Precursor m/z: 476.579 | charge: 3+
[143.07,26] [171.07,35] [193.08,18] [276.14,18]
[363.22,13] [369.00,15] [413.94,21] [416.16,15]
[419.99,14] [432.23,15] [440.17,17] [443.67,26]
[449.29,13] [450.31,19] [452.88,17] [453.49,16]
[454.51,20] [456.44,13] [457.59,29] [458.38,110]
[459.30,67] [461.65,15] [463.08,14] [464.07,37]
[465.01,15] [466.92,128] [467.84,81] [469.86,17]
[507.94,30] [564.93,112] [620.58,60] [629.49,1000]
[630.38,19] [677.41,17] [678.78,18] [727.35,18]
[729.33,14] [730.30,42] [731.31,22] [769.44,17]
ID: AVENAGPREETVR (confidence 99%)
Modifications: none; Share of listed intensity explained: 56%; Backbone bonds with an ion: 4 of 12; Protein: Small ribosomal subunit protein uS7 (rps7, A0A8T5C136); Precursor neutral mass: 1426.715 Da
Interpreted peaks:
| m/z | ion |
|---|---|
| 143.07 | a2 |
| 171.07 | b2 |
| 443.67 | y7++ |
| 507.94 | y9++ |
| 564.93 | y10++ |
| 629.49 | y11++ |

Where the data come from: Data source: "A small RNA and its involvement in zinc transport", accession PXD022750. Sample source (organism): Haloferax volcanii. Proteins were subjected to digestion with trypsin. Instrument: LTQ Orbitrap Velos; fragmentation: CID. Fragment tolerance: 0.5 m/z.